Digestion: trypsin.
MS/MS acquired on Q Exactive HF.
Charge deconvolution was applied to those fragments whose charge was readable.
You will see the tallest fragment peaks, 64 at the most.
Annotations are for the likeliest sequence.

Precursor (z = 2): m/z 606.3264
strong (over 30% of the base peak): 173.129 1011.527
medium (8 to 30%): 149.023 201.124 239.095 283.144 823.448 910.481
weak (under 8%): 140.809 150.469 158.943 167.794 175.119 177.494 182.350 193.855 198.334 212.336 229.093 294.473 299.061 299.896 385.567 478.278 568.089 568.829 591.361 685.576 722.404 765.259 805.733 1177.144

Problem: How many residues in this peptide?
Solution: A total of 11 residues.

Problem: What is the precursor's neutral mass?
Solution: Computed: 1210.638 Da. Method: (m/z − 1.00728) × 2.

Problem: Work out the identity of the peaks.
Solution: 175.119 (y1), 478.278 (y4), 591.361 (y5), 722.404 (y6), 823.448 (y7), 910.481 (y8), 1011.527 (y9), 201.124 (b2), 173.129 (a2)

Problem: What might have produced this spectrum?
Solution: TVTSTMLGVFR, 99%

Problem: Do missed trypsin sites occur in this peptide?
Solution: No, none.

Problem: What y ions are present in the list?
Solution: y1, y4, y5, y6, y7, y8 and y9.